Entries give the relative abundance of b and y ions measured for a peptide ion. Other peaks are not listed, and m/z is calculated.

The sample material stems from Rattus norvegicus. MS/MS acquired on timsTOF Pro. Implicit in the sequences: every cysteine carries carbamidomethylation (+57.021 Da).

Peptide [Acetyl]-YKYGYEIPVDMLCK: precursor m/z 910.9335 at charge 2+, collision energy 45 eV
1487.69 Th, 16 = y12
1324.63 Th, 19 = y11
1270.60 Th, 15 = b10
1267.61 Th, 18 = y10
1155.57 Th, 3 = b9
1104.54 Th, 43 = y9
975.50 Th, 73 = y8
959.45 Th, 28 = b7
862.42 Th, 58 = y7
846.37 Th, 61 = b6
765.36 Th, 4 = y6
717.32 Th, 27 = b5
666.29 Th, 17 = y5
554.26 Th, 19 = b4
551.27 Th, 13 = y4
497.24 Th, 53 = b3
420.23 Th, 60 = y3
334.18 Th, 100 = b2
307.14 Th, 56 = y2

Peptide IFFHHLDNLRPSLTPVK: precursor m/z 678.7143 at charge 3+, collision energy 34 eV
1024.50 Th, 20 = b8
944.52 Th, 32 = b16^2+
846.45 Th, 48 = b14^2+
813.96 Th, 79 = y14^2+
795.93 Th, 51 = b13^2+
795.43 Th, 100 = b6
745.43 Th, 54 = y13^2+
682.35 Th, 73 = b5
676.90 Th, 78 = y12^2+
620.36 Th, 76 = y11^2+
562.84 Th, 61 = y10^2+
545.29 Th, 60 = b4
408.23 Th, 74 = b3
398.22 Th, 35 = b6^2+

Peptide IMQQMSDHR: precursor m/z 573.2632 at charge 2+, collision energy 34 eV
1032.43 Th, 21 = y8
971.41 Th, 2 = b8
901.39 Th, 90 = y7
834.35 Th, 4 = b7
773.34 Th, 100 = y6
719.32 Th, 3 = b6
645.28 Th, 72 = y5
632.29 Th, 4 = b5
514.24 Th, 41 = y4
501.25 Th, 8 = b4
427.20 Th, 7 = y3
373.19 Th, 10 = b3
312.18 Th, 80 = y2
245.13 Th, 7 = b2

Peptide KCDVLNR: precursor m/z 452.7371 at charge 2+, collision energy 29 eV
776.37 Th, 100 = y6
730.36 Th, 1 = b6
616.34 Th, 54 = y5
616.31 Th, 3 = b5
503.23 Th, 3 = b4
501.31 Th, 19 = y4
404.16 Th, 3 = b3
402.25 Th, 10 = y3
289.16 Th, 3 = y2
289.13 Th, 4 = b2

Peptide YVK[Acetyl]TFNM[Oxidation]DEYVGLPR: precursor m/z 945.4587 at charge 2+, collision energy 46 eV
1627.78 Th, 5 = y13
1457.67 Th, 13 = y12
1448.64 Th, 34 = b11
1356.63 Th, 12 = y11
1209.56 Th, 48 = y10
1186.51 Th, 28 = b9
1095.51 Th, 11 = y9
1057.47 Th, 28 = b8
948.48 Th, 48 = y8
942.44 Th, 45 = b7
833.45 Th, 27 = y7
795.40 Th, 56 = b6
704.41 Th, 47 = y6
681.36 Th, 46 = b5
541.35 Th, 37 = y5
534.29 Th, 30 = b4
442.28 Th, 42 = y4
433.24 Th, 85 = b3
385.26 Th, 42 = y3
272.17 Th, 100 = y2

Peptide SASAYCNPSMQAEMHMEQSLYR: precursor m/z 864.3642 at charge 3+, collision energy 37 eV
1217.01 Th, 22 = y20^2+
1137.97 Th, 36 = y18^2+
1127.46 Th, 32 = b20^2+
1063.50 Th, 11 = y8
1056.44 Th, 100 = y17^2+
976.43 Th, 40 = y16^2+
938.37 Th, 16 = b9
926.44 Th, 30 = y7
919.41 Th, 61 = y15^2+
898.85 Th, 48 = b16^2+
795.40 Th, 37 = y6
754.28 Th, 25 = b7
697.81 Th, 33 = y11^2+
666.36 Th, 21 = y5
640.24 Th, 41 = b6
597.77 Th, 47 = y9^2+
532.25 Th, 38 = y8^2+
480.21 Th, 28 = b5

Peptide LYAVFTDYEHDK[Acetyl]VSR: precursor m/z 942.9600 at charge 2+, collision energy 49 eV
1608.77 Th, 13 = y13
1537.73 Th, 37 = y12
1438.66 Th, 32 = y11
1354.59 Th, 21 = b11
1291.59 Th, 23 = y10
1190.54 Th, 46 = y9
1075.52 Th, 100 = y8
973.47 Th, 34 = b8
912.45 Th, 41 = y7
810.40 Th, 23 = b7
783.41 Th, 42 = y6
646.35 Th, 32 = y5
594.33 Th, 52 = b5
531.32 Th, 54 = y4
447.26 Th, 39 = b4
361.22 Th, 31 = y3
348.19 Th, 91 = b3
277.15 Th, 39 = b2